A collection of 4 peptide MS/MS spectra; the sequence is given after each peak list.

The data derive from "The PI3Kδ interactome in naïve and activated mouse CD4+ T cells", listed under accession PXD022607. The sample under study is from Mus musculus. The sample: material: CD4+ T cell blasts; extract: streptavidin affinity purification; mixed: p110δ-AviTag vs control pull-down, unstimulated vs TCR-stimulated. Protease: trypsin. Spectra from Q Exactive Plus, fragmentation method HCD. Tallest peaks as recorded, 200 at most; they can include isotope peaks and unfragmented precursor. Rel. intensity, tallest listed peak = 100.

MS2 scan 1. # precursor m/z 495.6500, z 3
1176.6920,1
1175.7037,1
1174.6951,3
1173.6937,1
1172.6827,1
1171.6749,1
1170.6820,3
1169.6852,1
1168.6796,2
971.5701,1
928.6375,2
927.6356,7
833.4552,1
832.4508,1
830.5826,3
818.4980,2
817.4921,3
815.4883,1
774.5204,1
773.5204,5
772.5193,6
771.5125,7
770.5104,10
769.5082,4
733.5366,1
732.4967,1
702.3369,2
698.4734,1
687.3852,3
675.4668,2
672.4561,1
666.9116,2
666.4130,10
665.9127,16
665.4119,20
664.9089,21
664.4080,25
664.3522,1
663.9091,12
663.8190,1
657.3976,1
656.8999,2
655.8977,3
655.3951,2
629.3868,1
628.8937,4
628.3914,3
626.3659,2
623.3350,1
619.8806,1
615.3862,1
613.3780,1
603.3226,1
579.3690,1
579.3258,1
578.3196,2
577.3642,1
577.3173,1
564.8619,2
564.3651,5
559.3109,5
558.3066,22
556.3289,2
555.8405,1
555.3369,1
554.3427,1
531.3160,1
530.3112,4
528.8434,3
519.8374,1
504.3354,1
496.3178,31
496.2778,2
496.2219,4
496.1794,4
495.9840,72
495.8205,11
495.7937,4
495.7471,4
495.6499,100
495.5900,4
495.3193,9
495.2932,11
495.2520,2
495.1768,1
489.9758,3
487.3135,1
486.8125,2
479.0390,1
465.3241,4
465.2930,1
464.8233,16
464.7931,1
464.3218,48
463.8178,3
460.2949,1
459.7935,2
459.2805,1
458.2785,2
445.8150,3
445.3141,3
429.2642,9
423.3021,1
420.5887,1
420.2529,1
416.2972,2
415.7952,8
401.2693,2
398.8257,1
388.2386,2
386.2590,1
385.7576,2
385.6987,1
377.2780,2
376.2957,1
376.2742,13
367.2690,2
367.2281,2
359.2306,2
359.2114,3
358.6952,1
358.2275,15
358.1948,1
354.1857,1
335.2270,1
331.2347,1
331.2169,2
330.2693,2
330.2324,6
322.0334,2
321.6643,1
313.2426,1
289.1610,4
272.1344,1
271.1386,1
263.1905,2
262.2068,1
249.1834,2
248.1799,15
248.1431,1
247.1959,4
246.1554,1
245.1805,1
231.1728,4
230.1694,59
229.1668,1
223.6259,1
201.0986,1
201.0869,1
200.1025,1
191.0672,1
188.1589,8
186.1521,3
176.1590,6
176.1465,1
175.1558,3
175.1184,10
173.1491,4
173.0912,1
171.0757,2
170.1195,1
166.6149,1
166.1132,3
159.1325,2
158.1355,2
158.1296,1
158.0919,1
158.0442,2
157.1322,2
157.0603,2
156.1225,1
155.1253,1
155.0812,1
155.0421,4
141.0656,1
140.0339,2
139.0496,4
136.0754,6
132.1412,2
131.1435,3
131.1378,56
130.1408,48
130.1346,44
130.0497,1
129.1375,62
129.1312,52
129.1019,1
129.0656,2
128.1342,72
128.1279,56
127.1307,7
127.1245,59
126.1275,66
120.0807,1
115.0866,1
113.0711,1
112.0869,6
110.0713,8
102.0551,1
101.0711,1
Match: (tmt)-QAEPPK(tmt)K(tmt) 99%
Interpreted peaks: imm. Q (101.0711); imm. E (102.0551); reporter ion (126.1275); reporter ion (127.1245); reporter ion (127.1307); reporter ion (128.1279); reporter ion (128.1342); reporter ion (129.1312); reporter ion (129.1375); reporter ion (130.1346); reporter ion (130.1408); reporter ion (131.1378); reporter ion (131.1435); reporter ion iso1 (132.1412); cleaved tag (230.1694); cleaved tag iso1 (231.1728); a1+ (330.2324); a1+ iso1 (331.2347); b1+ (358.2275); b1+ iso1 (359.2306); y2++ (367.2690); y1+ (376.2742); y1+ iso1 (377.2780); a2+ (401.2693); y3++ (415.7952); y3++ iso1 (416.2972); b2+ (429.2642); y4++ (464.3218); y4++ iso1 (464.8233); y4++ iso2 (465.3241); p-NH3+++ (489.9758); p+++ (495.6499); y5-H2O++ (519.8374); y5++ (528.8434); a3+ (530.3112); a3+ iso1 (531.3160); b6++ (555.3369); b6++ iso1 (555.8405); b3+ (558.3066); b3+ iso1 (559.3109); y6++ (564.3651); y6++ iso1 (564.8619); y2+ (733.5366); y3+ (830.5826); y4+ (927.6356); y4+ iso1 (928.6375)

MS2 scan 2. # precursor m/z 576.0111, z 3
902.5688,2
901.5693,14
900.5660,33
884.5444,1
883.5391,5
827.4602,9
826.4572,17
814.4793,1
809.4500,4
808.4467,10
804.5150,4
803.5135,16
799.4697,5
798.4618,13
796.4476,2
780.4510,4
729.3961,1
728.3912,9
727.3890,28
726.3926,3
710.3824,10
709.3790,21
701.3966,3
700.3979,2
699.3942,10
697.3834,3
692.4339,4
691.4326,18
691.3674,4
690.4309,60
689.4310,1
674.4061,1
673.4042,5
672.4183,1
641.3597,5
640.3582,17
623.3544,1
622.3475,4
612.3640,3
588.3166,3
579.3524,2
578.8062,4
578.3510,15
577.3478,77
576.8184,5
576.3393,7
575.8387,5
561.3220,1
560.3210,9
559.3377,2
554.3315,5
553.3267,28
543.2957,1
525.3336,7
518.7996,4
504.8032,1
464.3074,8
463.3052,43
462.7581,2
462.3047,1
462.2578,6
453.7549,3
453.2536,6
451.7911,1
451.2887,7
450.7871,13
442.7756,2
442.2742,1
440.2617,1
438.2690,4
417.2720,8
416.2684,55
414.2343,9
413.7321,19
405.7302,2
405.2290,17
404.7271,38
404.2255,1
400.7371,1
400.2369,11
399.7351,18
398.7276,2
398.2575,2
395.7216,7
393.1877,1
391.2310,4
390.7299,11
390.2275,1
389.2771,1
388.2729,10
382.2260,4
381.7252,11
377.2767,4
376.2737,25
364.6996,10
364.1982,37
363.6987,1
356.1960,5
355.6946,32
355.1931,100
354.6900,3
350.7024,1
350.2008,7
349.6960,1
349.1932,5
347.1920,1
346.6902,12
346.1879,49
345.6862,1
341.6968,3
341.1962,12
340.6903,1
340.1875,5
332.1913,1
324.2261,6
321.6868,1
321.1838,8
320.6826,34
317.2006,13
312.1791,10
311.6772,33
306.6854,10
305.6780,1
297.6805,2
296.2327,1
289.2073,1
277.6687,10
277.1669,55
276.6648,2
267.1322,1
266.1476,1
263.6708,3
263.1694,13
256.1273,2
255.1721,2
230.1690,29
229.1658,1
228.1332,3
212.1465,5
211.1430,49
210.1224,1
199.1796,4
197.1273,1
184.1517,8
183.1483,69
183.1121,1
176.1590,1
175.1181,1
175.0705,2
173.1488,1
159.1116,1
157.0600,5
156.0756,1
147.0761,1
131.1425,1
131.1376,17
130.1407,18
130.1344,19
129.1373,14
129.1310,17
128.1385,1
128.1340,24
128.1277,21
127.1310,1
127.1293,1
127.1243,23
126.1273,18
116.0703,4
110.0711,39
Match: (tmt)-SVHSSVPLLNSK(tmt) 99%
Interpreted peaks: imm. H (110.0711); reporter ion (126.1273); reporter ion (127.1243); reporter ion (127.1293); reporter ion (127.1310); reporter ion (128.1277); reporter ion (128.1340); reporter ion (128.1385); reporter ion (129.1310); reporter ion (129.1373); reporter ion (130.1344); reporter ion (130.1407); reporter ion (131.1376); reporter ion (131.1425); SS-CO internal (147.0761); SS-H2O internal (157.0600); SS internal (175.0705); PL-CO internal (183.1483); PL-CO internal iso1 (184.1517); VP internal (197.1273); PL internal (211.1430); PL internal iso1 (212.1465); LN internal (228.1332); cleaved tag (230.1690); b3++ (277.1669); b3++ iso1 (277.6687); a1+ (289.2073); b4-H2O++ (311.6772); b4-H2O++ iso1 (312.1791); b1+ (317.2006); b4++ (320.6826); b4++ iso1 (321.1838); b4++ iso2 (321.6868); PLL internal (324.2261); b5-H2O++ (355.1931); b5-H2O++ iso1 (355.6946); b5-H2O++ iso2 (356.1960); b5++ (364.1982); b5++ iso1 (364.6996); y1+ (376.2737); y1+ iso1 (377.2767); a2+ (388.2729); a2+ iso1 (389.2771); b2-H2O+ (398.2575); b6-H2O++ (404.7271); b6-H2O++ iso1 (405.2290); b6-H2O++ iso2 (405.7302); b6++ (413.7321); b6++ iso1 (414.2343); b2+ (416.2684); b2+ iso1 (417.2720); PLLN internal (438.2690); y6-NH3++ (442.2742); y6++ (450.7871); y6++ iso1 (451.2887); y6++ iso2 (451.7911); b7-H2O++ (453.2536); b7-H2O++ iso1 (453.7549); b7++ (462.2578); b7++ iso1 (462.7581); y2+ (463.3052); y2+ iso1 (464.3074); b8++ (518.7996); a3+ (525.3336); b3+ (553.3267); b3+ iso1 (554.3315); y3-H2O+ (559.3377); y3-NH3+ (560.3210); y3-NH3+ iso1 (561.3220); a4+ (612.3640); b4-H2O+ (622.3475); b4-H2O+ iso1 (623.3544); b4+ (640.3582); b4+ iso1 (641.3597); y4-H2O+ (672.4183); y4-NH3+ (673.4042); y4-NH3+ iso1 (674.4061); y4+ (690.4309); y4+ iso1 (691.4326); y4+ iso2 (692.4339); a5+ (699.3942); a5+ iso1 (700.3979); b5-H2O+ (709.3790); b5-H2O+ iso1 (710.3824); b5+ (727.3890); b5+ iso1 (728.3912); b5+ iso2 (729.3961); a6+ (798.4618); a6+ iso1 (799.4697); y5+ (803.5135); y5+ iso1 (804.5150); b6-H2O+ (808.4467); b6-H2O+ iso1 (809.4500); b6+ (826.4572); b6+ iso1 (827.4602); y6-NH3+ (883.5391); y6-NH3+ iso1 (884.5444); y6+ (900.5660); y6+ iso1 (901.5693); y6+ iso2 (902.5688)

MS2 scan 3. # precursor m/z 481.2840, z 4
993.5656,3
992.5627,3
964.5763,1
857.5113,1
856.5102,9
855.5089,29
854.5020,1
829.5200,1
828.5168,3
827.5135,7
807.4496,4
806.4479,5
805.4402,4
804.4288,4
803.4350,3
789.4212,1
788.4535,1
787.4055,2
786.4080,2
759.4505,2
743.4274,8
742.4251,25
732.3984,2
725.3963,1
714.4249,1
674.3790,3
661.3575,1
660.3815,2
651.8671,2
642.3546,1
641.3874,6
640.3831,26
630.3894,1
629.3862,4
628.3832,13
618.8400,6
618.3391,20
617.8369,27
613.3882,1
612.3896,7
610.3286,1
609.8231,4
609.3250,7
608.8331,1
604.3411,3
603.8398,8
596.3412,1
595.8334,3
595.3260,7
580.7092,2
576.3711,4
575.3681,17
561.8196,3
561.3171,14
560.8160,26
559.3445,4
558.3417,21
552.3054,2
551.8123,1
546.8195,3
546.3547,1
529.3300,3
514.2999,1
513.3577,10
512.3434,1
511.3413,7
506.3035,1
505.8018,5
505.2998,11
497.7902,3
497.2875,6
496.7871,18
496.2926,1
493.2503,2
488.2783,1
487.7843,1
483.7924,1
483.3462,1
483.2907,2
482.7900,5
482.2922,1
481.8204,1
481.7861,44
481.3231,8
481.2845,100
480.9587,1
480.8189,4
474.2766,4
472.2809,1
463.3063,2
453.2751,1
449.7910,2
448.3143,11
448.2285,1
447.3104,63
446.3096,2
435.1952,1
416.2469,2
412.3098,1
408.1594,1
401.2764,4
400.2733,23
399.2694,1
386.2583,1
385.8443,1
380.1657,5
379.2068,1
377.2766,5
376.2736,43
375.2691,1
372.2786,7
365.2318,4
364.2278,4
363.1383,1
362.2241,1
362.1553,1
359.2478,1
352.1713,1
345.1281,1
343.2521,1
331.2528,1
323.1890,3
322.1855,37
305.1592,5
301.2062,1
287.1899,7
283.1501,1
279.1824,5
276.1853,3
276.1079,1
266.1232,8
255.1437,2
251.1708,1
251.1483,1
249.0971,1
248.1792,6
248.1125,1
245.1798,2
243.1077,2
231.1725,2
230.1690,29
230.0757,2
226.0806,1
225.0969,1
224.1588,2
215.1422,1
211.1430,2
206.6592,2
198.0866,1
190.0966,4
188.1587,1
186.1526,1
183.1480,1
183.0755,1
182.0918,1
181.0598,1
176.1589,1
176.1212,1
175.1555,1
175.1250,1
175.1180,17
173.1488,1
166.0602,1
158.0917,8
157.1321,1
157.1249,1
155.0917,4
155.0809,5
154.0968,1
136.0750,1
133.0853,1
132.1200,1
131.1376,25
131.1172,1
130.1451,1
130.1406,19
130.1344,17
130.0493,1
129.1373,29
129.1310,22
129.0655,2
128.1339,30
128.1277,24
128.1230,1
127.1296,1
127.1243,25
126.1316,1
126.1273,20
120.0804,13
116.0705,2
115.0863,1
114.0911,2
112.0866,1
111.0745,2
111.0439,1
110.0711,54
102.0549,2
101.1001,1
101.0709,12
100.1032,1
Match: (tmt)-GLLDNLHQNIQAK(tmt) 99%
Interpreted peaks: imm. Q (101.0709); imm. H (110.0711); imm. H iso1 (111.0745); reporter ion (126.1273); reporter ion (126.1316); reporter ion (127.1243); reporter ion (127.1296); reporter ion (128.1230); reporter ion (128.1277); reporter ion (128.1339); reporter ion (129.1310); reporter ion (129.1373); reporter ion (130.1344); reporter ion (130.1406); reporter ion (130.1451); reporter ion (131.1376); y2++ (224.1588); DN internal (230.0757); cleaved tag (230.1690); cleaved tag iso1 (231.1725); QN internal (243.1077); LH internal (251.1483); HQ internal (266.1232); b1+ (287.1899); y1-NH3+ (359.2478); a2+ (372.2786); y1+ (376.2736); y1+ iso1 (377.2766); LHQ internal (379.2068); HQN internal (380.1657); b2+ (400.2733); b2+ iso1 (401.2764); y2+ (447.3104); y2+ iso1 (448.3143); p++++ (481.2845); b7-H2O++ (487.7843); b7-NH3++ (488.2783); NLHQ internal (493.2503); b7++ (496.7871); b7++ iso1 (497.2875); b7++ iso2 (497.7902); b3+ (513.3577); b8-H2O++ (551.8123); b8-NH3++ (552.3054); y3-NH3+ (558.3417); y3-NH3+ iso1 (559.3445); b8++ (560.8160); b8++ iso1 (561.3171); b8++ iso2 (561.8196); y3+ (575.3681); y3+ iso1 (576.3711); b9-H2O++ (608.8331); b9-NH3++ (609.3250); b9-NH3++ iso1 (609.8231); b9-NH3++ iso2 (610.3286); b9++ (617.8369); b9++ iso1 (618.3391); b9++ iso2 (618.8400); b4+ (628.3832); b4+ iso1 (629.3862); b4+ iso2 (630.3894); b10++ (674.3790); b5-NH3+ (725.3963); b5+ (742.4251); b5+ iso1 (743.4274); a6+ (827.5135); a6+ iso1 (828.5168); a6+ iso2 (829.5200); b6+ (855.5089); b6+ iso1 (856.5102); b6+ iso2 (857.5113); a7+ (964.5763); b7+ (992.5627); b7+ iso1 (993.5656)

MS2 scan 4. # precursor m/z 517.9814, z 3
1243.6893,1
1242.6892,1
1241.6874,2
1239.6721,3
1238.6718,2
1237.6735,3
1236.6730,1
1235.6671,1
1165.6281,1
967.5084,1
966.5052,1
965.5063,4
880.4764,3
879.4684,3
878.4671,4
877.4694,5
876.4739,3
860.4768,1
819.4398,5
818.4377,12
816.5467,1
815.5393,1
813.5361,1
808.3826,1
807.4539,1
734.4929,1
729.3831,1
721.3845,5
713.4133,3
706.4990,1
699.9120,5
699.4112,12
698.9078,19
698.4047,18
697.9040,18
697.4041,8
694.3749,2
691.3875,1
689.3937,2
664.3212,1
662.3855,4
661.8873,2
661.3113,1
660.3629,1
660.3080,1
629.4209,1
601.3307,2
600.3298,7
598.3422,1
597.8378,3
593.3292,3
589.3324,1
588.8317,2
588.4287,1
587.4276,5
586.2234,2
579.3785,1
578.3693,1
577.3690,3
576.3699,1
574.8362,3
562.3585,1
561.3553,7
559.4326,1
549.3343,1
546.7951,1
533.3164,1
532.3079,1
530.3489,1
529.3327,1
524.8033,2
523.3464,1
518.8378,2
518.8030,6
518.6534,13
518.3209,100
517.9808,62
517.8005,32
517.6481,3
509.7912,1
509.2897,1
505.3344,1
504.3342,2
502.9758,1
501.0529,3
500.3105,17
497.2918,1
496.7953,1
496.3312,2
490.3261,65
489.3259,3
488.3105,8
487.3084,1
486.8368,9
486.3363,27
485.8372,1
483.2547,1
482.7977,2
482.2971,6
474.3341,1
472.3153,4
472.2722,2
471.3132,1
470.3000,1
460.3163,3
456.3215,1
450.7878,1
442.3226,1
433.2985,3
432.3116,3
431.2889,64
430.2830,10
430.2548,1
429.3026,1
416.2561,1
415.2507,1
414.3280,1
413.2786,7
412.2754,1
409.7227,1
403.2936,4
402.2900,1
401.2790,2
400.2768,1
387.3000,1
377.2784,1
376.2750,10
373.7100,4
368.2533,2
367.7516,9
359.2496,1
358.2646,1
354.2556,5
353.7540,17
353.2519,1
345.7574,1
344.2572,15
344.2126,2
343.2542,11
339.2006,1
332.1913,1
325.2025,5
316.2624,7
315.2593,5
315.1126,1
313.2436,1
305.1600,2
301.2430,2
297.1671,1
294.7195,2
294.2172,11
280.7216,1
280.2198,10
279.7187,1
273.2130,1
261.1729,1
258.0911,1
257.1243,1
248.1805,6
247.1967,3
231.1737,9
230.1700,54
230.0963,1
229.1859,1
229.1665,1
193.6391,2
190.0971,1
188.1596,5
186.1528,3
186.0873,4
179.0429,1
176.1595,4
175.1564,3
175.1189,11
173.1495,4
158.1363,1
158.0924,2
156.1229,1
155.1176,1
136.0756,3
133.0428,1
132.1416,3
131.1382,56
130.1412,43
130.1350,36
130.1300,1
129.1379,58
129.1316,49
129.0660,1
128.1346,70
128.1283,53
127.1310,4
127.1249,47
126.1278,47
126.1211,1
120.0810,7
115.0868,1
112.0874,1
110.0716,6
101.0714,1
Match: (tmt)-K(tmt)FPC(cam)GQK(tmt) 90%
Interpreted peaks: imm. Q (101.0714); imm. F (120.0810); reporter ion (126.1211); reporter ion (126.1278); reporter ion (127.1249); reporter ion (127.1310); reporter ion (128.1283); reporter ion (128.1346); reporter ion (129.1316); reporter ion (129.1379); reporter ion (130.1300); reporter ion (130.1350); reporter ion (130.1412); reporter ion (131.1382); reporter ion iso1 (132.1416); imm. C(cam) (133.0428); cleaved tag (230.1700); cleaved tag iso1 (231.1737); b1++ (294.2172); b1++ iso1 (294.7195); y1-H2O+ (358.2646); y1-NH3+ (359.2496); b2++ (367.7516); b2++ iso1 (368.2533); y1+ (376.2750); y1+ iso1 (377.2784); y5++ (409.7227); y6++ (483.2547); y2-NH3+ (487.3084); y2+ (504.3342); y2+ iso1 (505.3344); p+++ (517.9808); b5++ (524.8033); a1+ (559.4326); y3+ (561.3553); y3+ iso1 (562.3585); b1+ (587.4276); b1+ iso1 (588.4287); b6++ (588.8317); b6++ iso1 (589.3324); a2+ (706.4990); y4+ (721.3845); b2+ (734.4929); b3-H2O+ (813.5361); y5+ (818.4377); y5+ iso1 (819.4398); y6+ (965.5063); y6+ iso1 (966.5052); y6+ iso2 (967.5084)